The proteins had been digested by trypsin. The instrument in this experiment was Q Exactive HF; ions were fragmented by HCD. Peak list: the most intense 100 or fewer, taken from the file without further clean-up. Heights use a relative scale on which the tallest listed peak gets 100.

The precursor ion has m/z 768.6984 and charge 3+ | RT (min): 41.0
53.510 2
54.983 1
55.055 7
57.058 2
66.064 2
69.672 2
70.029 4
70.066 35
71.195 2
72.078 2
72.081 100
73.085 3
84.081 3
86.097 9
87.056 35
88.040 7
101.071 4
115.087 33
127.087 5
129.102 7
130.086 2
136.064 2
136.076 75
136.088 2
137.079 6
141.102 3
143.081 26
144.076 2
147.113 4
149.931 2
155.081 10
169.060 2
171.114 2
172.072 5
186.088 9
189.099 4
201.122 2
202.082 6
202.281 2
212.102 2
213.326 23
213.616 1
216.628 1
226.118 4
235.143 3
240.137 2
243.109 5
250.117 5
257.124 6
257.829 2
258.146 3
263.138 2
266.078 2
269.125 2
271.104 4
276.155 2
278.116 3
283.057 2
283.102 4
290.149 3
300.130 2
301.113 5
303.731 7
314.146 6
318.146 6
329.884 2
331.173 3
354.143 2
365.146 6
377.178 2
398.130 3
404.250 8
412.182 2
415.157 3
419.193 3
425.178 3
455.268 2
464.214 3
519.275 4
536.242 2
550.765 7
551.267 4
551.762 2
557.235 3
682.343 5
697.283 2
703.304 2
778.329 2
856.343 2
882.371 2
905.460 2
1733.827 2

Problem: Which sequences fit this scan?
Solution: AANGQDLSNYVAPGYTYDKEK
Chance of being right: 99%

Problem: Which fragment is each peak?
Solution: 147.113 (y1); 276.155 (y2); 404.250 (y3); 519.275 (y4); 682.343 (y5); 550.765 (y9²⁺); 143.081 (b2); 257.124 (b3); 314.146 (b4); 557.235 (b6); 129.102 (y1-H2O); 130.086 (y1-NH3); 258.146 (y2-H2O); 425.178 (b5-NH3); 115.087 (a2); 127.087 (int PG-CO); 144.076 (int NG-CO); 155.081 (int PG); 171.114 (int VA); 172.072 (int NG); 186.088 (int AN); 201.122 (int LS); 202.082 (int SN); 226.118 (int APG); 235.143 (int YV-CO); 243.109 (int ANG); 250.117 (int NY-CO); 263.138 (int YV); 278.116 (int NY); 300.130 (int NGQ); 301.113 (int GQD); 318.146 (int PGY); 365.146 (int SNY); 415.157 (int NGQD); 419.193 (int PGYT); 464.214 (int SNYV); 697.283 (int PGYTYD); 70.066 (immonium P); 72.081 (immonium V); 84.081 (immonium K-NH3); 86.097 (immonium L/I); 87.056 (immonium N); 88.040 (immonium D); 101.071 (immonium Q); 136.076 (immonium Y); 73.085 (immonium V isotope); 137.079 (immonium Y isotope); 551.267 (y9²⁺ isotope)

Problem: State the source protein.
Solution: Periplasmic component (OppA) (R53137_KAKDMLNK_01432, A0ABM9N0L3), residues 347 to 367 (other genes whose proteins hold it: 1).

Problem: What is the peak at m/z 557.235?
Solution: It is b6 at m/z 557.235: the first 6 residues (AANGQD), charge 1+.

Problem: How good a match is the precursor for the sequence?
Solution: The theoretical m/z is 768.6975, which gives an error of +1.2 ppm.

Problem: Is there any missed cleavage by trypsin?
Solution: Yes, 1; the enzyme did not cut after K19.